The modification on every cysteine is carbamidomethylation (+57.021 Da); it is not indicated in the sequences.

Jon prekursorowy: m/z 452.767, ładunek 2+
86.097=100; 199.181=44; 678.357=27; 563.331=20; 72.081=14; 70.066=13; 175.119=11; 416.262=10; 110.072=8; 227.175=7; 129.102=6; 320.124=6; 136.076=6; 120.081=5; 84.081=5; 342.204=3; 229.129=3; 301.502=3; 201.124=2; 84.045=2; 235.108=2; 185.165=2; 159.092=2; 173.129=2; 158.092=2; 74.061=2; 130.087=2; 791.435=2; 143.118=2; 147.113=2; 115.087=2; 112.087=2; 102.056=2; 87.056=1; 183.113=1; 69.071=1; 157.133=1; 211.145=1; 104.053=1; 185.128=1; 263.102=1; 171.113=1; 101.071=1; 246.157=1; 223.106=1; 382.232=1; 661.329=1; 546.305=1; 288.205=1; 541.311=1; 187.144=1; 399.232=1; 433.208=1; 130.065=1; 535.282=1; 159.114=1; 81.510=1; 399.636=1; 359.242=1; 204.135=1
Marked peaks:
175.119  y1+
246.157  y2+
359.242  y3+
416.262  y4+
563.331  y5+
678.357  y6+
791.435  y7+
227.175  b2+
342.204  b3+
158.092  y1-NH3+
229.129  y2-NH3+
399.232  y4-NH3+
546.305  y5-NH3+
661.329  y6-NH3+
199.181  a2+
143.118  internal-GI-CO
157.133  internal-IA-CO
171.113  internal-GI
185.128  internal-IA
235.108  internal-DF-CO
263.102  internal-DF
320.124  internal-DFG
433.208  internal-IDFG
86.097  Imm-L/I
112.087  Imm-R-NH3
120.081  Imm-F
Proposed peptide: LIDFGIAR [favoured, 80%]; or IIDFGIAR [outside chance, 10%]; or LLDFGIAR [outside chance, 10%]
Precursor neutral mass: 903.519 Da

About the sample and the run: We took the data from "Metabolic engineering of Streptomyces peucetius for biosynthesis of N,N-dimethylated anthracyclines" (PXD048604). Sample: Streptomyces peucetius subsp. caesius. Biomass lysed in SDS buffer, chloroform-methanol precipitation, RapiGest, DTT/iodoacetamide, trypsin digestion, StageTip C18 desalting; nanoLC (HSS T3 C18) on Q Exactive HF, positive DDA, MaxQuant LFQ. Proteolysis: trypsin. Note that the data were acquired on Q Exactive HF with HCD fragmentation.